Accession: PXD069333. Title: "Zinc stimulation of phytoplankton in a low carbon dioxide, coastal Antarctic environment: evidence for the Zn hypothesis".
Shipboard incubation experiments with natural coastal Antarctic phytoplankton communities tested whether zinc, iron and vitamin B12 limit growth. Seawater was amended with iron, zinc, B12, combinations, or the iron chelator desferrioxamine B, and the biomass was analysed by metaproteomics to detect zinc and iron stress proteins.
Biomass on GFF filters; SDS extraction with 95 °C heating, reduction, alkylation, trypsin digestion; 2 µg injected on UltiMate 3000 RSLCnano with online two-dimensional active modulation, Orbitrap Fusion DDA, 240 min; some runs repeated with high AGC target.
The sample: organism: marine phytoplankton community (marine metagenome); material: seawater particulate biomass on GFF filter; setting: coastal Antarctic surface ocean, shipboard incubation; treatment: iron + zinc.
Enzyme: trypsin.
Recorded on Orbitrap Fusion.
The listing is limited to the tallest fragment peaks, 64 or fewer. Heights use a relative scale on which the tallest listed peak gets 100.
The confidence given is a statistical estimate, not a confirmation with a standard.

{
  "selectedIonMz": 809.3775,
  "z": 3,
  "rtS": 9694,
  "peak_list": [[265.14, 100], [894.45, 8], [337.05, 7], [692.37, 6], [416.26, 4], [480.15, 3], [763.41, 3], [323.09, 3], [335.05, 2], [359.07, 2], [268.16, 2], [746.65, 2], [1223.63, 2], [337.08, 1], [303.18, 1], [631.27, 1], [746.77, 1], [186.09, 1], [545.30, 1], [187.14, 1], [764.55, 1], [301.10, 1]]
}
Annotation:
b3-H2O	268.16
y3	303.18
y4	416.26
y5	545.30
y6	692.37
y7	763.41
y8	894.45
Candidate peptides:
1) ATLTDGAYHDVDSSVMAFEIAGR [90%]
Elemental formula: C104H160N28O37S; Calculated monoisotopic mass: 2425.1220 Da; Cleavages seen: 6 of 22; Residues whose order the peaks leave open: A1-V15, A21-R23